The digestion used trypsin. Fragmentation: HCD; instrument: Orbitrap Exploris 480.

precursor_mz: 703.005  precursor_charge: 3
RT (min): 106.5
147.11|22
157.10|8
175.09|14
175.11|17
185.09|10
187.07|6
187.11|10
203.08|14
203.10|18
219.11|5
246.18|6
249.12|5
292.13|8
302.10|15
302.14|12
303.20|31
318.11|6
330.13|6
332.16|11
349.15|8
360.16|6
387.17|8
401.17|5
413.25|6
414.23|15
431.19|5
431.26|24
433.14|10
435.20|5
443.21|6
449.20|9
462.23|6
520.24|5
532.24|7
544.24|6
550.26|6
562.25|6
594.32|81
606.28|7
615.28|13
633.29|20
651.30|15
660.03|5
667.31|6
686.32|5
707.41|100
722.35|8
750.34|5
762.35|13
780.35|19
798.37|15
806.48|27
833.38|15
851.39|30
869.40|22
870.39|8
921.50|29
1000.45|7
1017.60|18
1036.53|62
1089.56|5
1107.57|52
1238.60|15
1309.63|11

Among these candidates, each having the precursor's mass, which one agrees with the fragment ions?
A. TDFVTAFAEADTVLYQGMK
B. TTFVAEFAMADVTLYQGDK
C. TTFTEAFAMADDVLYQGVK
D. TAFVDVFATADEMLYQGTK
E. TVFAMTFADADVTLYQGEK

TTFTEAFAMADDVLYQGVK, labeled C.

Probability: 99%
Fragment annotation: 147.11 y1, 157.10 GV internal, 175.09 AM-CO internal, 175.11 a2, 185.09 b2-H2O, 187.07 AD internal, 203.08 AM internal, 203.10 b2, 219.11 AF internal, 246.18 y2, 249.12 TF internal, 292.13 YQ internal, 302.10 ADD internal, 302.14 TEA internal, 303.20 y3, 318.11 MAD internal, 330.13 DDV internal, 332.16 b3-H2O, 349.15 YQG internal, 413.25 y4-H2O, 414.23 y4-NH3, 431.26 y4, 433.14 MADD internal, 443.21 DDVL internal, 449.20 FTEA internal, 462.23 LYQG internal, 562.25 b5-H2O, 594.32 y5, 633.29 b6-H2O, 651.30 b6, 707.41 y6, 780.35 b7-H2O, 798.37 b7, 806.48 y7, 851.39 b8-H2O, 869.40 b8, 921.50 y8, 1000.45 b9, 1036.53 y9, 1089.56 y10-H2O, 1107.57 y10, 1238.60 y11, 1309.63 y12